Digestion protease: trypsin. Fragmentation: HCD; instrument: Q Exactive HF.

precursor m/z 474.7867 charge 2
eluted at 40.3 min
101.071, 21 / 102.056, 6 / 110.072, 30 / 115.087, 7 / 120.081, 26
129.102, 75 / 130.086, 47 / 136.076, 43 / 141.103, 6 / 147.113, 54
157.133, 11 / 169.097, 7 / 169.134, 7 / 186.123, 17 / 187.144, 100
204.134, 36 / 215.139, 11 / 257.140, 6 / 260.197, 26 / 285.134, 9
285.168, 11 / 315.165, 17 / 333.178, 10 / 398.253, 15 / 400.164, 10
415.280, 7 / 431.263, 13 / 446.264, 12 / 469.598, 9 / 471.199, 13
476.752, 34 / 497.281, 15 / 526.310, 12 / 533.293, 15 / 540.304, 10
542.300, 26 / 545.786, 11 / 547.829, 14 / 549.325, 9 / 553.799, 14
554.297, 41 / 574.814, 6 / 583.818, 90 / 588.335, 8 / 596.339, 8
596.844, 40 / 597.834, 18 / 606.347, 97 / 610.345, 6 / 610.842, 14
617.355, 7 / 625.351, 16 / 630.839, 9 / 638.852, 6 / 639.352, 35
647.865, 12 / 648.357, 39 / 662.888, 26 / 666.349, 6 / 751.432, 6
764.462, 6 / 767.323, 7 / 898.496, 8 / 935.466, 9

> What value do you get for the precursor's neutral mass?
947.559 Da; that is (m/z − 1.00728) times 2.

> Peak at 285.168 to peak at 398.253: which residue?
The gap is 113.085, which matches leucine or isoleucine (L/I), residue mass 113.084.

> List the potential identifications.
RQLQYLK (very likely)

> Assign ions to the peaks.
* 101.071 = Q immonium
* 129.102 = y1-H2O
* 130.086 = y1-NH3
* 136.076 = Y immonium
* 147.113 = y1
* 260.197 = y2
* 285.168 = b2
* 398.253 = b3
* 526.310 = b4
Probable co-eluting peptide: HFDADGNGYIEGK, 3+, precursor 474.88. Ions: y2 204.134, b2 285.134, y3 333.178, b3 400.164, y4 446.264, b4 471.199, y6 666.349